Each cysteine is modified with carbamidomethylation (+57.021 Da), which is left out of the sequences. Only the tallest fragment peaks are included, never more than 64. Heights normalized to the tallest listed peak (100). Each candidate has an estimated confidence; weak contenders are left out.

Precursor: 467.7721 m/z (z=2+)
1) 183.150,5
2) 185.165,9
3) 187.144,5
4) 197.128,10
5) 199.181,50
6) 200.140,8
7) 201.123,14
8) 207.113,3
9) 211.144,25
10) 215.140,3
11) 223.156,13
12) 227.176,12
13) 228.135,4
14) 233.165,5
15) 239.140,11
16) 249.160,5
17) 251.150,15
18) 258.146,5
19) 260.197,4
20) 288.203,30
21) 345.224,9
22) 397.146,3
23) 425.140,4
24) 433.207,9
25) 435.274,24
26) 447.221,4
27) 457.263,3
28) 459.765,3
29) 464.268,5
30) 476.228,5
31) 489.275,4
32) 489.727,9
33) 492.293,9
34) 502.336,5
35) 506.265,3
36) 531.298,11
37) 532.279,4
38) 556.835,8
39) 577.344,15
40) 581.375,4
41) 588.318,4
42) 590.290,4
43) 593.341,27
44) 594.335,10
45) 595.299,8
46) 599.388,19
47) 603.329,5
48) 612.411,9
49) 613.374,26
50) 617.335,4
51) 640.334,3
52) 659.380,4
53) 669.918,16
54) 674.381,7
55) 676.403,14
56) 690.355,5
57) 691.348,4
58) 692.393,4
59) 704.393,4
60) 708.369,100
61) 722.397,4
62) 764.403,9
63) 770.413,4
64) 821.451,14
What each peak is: 199.181 a2, 227.176 b2, 288.203 y2, 345.224 y3, 492.293 y4, 593.341 y5, 690.355 y6-H2O, 691.348 y6-NH3, 708.369 y6, 821.451 y7
Assignment: LIDTFGIR
Confidence: very high, 99%
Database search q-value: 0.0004
Organism: Homo sapiens
Neutral mass: 933.530 Da
Residues whose order the peaks leave open: I7-R8

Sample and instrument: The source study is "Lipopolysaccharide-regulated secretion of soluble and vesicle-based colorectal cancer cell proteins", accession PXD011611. The sample analysed here came from Homo sapiens. Experimental condition: health: colorectal cancer. Digestion protease: trypsin. Recorded with HCD fragmentation (instrument: Q Exactive).